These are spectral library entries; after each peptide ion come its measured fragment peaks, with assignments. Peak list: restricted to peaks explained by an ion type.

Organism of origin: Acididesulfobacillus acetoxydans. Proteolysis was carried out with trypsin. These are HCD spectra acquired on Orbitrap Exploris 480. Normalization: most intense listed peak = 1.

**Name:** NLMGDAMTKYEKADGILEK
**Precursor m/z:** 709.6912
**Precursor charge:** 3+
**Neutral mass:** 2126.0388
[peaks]
102.056 / 0.06 E immonium, 104.054 / 0.14 M immonium, 129.103 / 0.52 y1-18, 130.088 / 0.08 y1-17, 136.077 / 0.13 Y immonium, 147.114 / 0.15 y1, 200.140 / 1.00 a2, 228.136 / 0.35 b2
258.147 / 0.09 y2-18, 286.143 / 0.19 DGI internal, 359.176 / 0.08 b3, 371.231 / 0.35 y3-18, 389.241 / 0.07 y3, 559.352 / 0.11 y5, 674.369 / 0.07 y6, 703.693 / 0.08 precursor-18^3
704.031 / 0.13 precursor-18^3 iso1, 745.404 / 0.15 y7, 798.923 / 0.19 y14^2, 856.423 / 0.07 y15^2, 884.953 / 0.55 y16^2, 950.469 / 0.67 y17^2, 1165.621 / 0.13 y10
Estimated confidence: secure

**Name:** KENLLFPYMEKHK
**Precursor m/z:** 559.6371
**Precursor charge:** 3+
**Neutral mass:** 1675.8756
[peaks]
102.056 / 0.16 E immonium, 104.053 / 0.67 M immonium, 110.072 / 0.21 H immonium, 120.081 / 1.00 F immonium, 129.103 / 0.85 y1-18, 130.088 / 0.09 y1-17, 136.076 / 0.89 Y immonium, 147.114 / 0.21 y1
240.135 / 0.14 b2-18, 243.136 / 0.30 b4^2, 284.175 / 0.18 y2, 344.200 / 0.09 a3, 457.738 / 0.11 y7-18^2, 466.738 / 0.36 y7^2, 468.257 / 0.07 b4-17, 485.275 / 0.24 b4
570.364 / 0.08 a5, 581.336 / 0.09 b5-17, 598.359 / 0.39 b5, 672.358 / 0.15 y5, 745.430 / 0.42 b6, 835.425 / 0.21 y6, 932.482 / 0.38 y7
Estimated confidence: secure

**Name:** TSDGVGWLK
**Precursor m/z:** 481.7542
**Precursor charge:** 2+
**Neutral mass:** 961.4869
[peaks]
129.103 / 0.47 y1-18, 130.087 / 0.20 y1-17, 147.114 / 0.29 y1, 159.093 / 0.11 W immonium, 161.093 / 0.83 a2, 171.078 / 0.12 b2-18, 189.088 / 0.44 b2, 260.199 / 0.22 y2
286.106 / 0.11 b3-18, 304.117 / 0.04 b3, 329.149 / 0.07 DGVG internal, 357.197 / 0.04 GWL internal, 361.136 / 0.06 b4, 400.200 / 0.04 GVGW internal, 446.277 / 0.13 y3, 503.300 / 0.45 y4
602.372 / 0.09 y5, 659.392 / 0.59 y6, 756.405 / 0.04 y7-18, 774.419 / 1.00 y7, 843.445 / 0.10 y8-18, 844.435 / 0.04 y8-17, 861.450 / 0.54 y8
Estimated confidence: secure

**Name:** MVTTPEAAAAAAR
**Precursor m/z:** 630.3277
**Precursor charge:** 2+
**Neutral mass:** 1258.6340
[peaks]
104.053 / 0.09 M immonium, 175.109 / 0.02 TT-28 internal, 185.093 / 0.10 TT-18 internal, 199.108 / 0.02 TP internal, 201.124 / 0.01 VT internal, 203.104 / 0.02 TT internal, 203.123 / 0.38 a2, 227.104 / 0.04 PE internal
231.117 / 0.22 b2, 298.141 / 0.02 PEA internal, 314.155 / 0.08 b3-18, 317.195 / 0.01 y3, 332.165 / 0.08 b3, 369.181 / 0.01 PEAA internal, 388.233 / 0.02 y4, 405.219 / 0.02 y9-18^2
414.224 / 0.33 y9^2, 415.203 / 0.12 b4-18, 433.213 / 0.01 b4, 440.217 / 0.01 PEAAA internal, 455.743 / 0.02 y10-18^2, 459.269 / 0.05 y5, 464.748 / 0.05 y10^2, 530.306 / 0.08 y6
601.344 / 0.14 y7, 621.328 / 0.02 precursor-18^2, 730.388 / 0.07 y8, 809.426 / 0.01 y9-18, 810.420 / 0.02 y9-17, 827.441 / 1.00 y9, 928.488 / 0.15 y10, 1029.537 / 0.36 y11
1128.610 / 0.02 y12
Estimated confidence: secure